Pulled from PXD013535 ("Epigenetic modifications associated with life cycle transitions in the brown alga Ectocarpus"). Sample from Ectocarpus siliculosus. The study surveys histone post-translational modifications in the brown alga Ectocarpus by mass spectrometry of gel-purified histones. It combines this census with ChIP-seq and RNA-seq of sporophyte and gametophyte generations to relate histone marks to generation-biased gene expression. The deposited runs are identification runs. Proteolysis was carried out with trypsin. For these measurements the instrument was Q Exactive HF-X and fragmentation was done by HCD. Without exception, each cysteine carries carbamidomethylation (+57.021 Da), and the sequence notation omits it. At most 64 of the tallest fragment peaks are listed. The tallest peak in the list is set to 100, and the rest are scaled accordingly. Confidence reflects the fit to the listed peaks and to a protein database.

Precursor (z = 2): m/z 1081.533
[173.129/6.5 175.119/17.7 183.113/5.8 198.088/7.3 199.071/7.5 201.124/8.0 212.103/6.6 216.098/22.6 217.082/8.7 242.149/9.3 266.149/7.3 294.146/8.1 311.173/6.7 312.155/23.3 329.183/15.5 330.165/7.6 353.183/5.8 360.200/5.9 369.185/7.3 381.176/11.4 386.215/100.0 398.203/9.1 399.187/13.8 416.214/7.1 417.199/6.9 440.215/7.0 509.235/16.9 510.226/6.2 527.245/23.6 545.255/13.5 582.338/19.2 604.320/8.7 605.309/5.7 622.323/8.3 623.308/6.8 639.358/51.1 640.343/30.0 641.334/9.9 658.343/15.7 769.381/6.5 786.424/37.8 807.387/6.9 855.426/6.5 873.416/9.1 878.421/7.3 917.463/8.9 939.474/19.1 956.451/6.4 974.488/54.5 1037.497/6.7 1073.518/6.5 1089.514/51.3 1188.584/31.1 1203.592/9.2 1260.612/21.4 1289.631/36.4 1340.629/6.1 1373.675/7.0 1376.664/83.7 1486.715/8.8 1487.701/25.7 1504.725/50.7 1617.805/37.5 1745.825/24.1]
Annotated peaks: 175.119 (y1 +R); 386.215 (y3 +PN); 582.338 (y5 +PV); 639.358 (y6 +G); 786.424 (y7 +F); 917.463 (y8 +M); 1089.514 (y10 +DG); 1289.631 (y12 +TV); 1376.664 (y13 +S); 1504.725 (y14 +Q); 1617.805 (y15 +L); 217.082 (b2 +ES); 330.165 (b3 +L); 417.199 (b4 +S); 545.255 (b5 +Q); 658.343 (b6 +L); 974.488 (b9 +QST); 1188.584 (b11 +VD); 369.185 (y3-NH3); 622.323 (y6-NH3); 1486.715 (y14-H2O); 1487.701 (y14-NH3); 199.071 (b2-H2O); 312.155 (b3-H2O); 399.187 (b4-H2O); 527.245 (b5-H2O); 769.381 (b7-NH3); 855.426 (b8-H2O); 173.129 (internal SL-CO); 183.113 (internal SL-H2O); 198.088 (internal SQ-H2O); 201.124 (internal SL); 212.103 (internal PN); 216.098 (internal SQ); 242.149 (internal QL); 311.173 (internal VPN); 329.183 (internal LSQ); 416.214 (internal SLSQ)
Ranked matches:
1. ESLSQLQSTVDGMFGPVPNR | 99%
PTMs: none
Molecular formula: C92H148N26O32S
Explained intensity: 76%
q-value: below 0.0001
Protein match: Insulysin (Esi_0007_0230, D8LRX2)
Protein positions: 344-363
Organism: Ectocarpus siliculosus
Order not shown by the fragments: E1-S2, P16-V17, P18-N19